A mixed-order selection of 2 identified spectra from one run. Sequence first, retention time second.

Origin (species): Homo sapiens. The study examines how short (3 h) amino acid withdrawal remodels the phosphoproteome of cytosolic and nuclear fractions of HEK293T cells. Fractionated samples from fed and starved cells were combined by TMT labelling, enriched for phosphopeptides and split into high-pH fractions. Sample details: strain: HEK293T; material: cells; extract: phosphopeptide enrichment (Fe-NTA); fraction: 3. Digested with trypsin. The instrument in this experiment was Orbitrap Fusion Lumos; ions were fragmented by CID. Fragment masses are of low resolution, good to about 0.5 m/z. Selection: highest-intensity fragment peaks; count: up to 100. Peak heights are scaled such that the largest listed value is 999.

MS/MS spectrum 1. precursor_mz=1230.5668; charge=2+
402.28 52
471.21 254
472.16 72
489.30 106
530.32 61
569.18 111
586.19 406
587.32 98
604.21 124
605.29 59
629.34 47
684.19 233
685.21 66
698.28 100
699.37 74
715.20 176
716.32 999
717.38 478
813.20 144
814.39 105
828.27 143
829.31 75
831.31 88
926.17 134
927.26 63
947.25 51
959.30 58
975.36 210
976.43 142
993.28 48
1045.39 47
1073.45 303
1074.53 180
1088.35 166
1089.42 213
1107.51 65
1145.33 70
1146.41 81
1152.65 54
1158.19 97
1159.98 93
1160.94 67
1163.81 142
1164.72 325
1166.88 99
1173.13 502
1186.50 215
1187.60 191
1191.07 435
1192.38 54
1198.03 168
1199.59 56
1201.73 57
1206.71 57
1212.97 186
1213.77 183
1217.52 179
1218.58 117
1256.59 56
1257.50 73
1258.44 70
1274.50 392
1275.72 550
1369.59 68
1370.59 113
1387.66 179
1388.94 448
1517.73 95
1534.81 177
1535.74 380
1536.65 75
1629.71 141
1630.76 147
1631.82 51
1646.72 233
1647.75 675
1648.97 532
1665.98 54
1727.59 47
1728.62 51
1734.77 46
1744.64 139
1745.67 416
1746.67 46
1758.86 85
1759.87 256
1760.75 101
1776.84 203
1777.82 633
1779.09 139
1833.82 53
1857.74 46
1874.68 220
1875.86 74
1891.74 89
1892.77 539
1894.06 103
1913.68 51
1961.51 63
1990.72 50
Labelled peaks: 402.28 = y_4, 530.32 = y_5, 629.34 = y_6, 716.32 = y_7, 831.31 = y_8, 959.30 = y_9, 1073.45 = y_10, 1217.52 = y_12, 1274.50 = y_13, 1387.66 = y_14, 1534.81 = y_15, 1647.75 = y_16, 1776.84 = y_17, 1891.74 = y_18, 569.18 = b_3, 684.19 = b_4, 813.20 = b_5, 926.17 = b_6, 1186.50 = b_8, 1629.71 = b_13, 1744.64 = b_14, 698.28 = y_7-H2O, 1199.59 = y_12-H2O, 1256.59 = y_13-H2O, 1257.50 = y_13-NH3, 1370.59 = y_14-NH3, 1517.73 = y_15-NH3, 1758.86 = y_17-H2O, 1759.87 = y_17-NH3, 471.21 = b_3-H3PO4, 586.19 = b_4-H3PO4, 715.20 = b_5-H3PO4, 828.27 = b_6-H3PO4, 975.36 = b_7-H3PO4, 1088.35 = b_8-H3PO4, 1646.72 = b_14-H3PO4, 1727.59 = b_14-NH3, 1913.68 = b_16-NH3, 1045.39 = a_7, 472.16 = b_3-H3PO4 M+1, 587.32 = b_4-H3PO4 M+1, 685.21 = b_4 M+1, 717.38 = y_7 M+1, 829.31 = b_6-H3PO4 M+1, 927.26 = b_6 M+1, 976.43 = b_7-H3PO4 M+1, 1074.53 = y_10 M+1, 1187.60 = b_8 M+1, 1218.58 = y_12 M+1, 1258.44 = y_13-NH3 M+1, 1728.62 = b_14-NH3 M+1, 1760.75 = y_17-NH3 M+1
Sequences that fit:
1) [TMT6plex]-GS[Phospho]DDELFLGGSNQDSVQGLGR: 99%
Eluted at 84.7 min

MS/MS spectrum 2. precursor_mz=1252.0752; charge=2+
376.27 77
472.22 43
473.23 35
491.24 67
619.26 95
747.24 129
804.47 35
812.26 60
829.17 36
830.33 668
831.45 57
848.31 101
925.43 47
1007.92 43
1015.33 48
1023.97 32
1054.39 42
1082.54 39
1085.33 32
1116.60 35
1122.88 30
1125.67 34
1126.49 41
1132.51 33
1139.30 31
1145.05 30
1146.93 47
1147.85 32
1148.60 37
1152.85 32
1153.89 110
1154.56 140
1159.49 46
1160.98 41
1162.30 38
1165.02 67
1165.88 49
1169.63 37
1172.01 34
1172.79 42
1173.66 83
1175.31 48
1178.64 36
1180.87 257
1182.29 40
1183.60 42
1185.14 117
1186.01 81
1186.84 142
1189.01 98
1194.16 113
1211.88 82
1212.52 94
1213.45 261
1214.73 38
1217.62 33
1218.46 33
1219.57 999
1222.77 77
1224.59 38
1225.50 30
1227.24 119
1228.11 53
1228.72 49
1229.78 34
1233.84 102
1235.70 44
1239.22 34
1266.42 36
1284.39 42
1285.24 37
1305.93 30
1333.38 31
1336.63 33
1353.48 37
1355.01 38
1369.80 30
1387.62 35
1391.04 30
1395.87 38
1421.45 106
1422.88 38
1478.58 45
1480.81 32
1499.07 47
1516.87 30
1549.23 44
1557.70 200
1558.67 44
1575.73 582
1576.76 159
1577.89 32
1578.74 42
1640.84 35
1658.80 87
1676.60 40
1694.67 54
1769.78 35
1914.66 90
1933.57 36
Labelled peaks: 376.27 = y_1, 491.24 = y_2, 925.43 = y_6, 1284.39 = y_9, 1421.45 = y_10, 1478.58 = y_11, 1575.73 = y_12, 472.22 = b_2, 619.26 = b_3, 747.24 = b_4, 1082.54 = b_7, 1219.57 = b_8, 1578.74 = b_11, 1266.42 = y_9-H2O, 1557.70 = y_12-H2O, 1658.80 = y_13-H3PO4, 830.33 = b_5-H3PO4, 1480.81 = b_11-H3PO4, 1914.66 = b_15-H3PO4, 831.45 = b_5-H3PO4 M+1, 1285.24 = y_9 M+1, 1576.76 = y_12 M+1
Sequences that fit:
1) [TMT6plex]-ELFQT[Phospho]PGHTEESMTDDK[TMT6plex]: 99%
Eluted at 70.2 min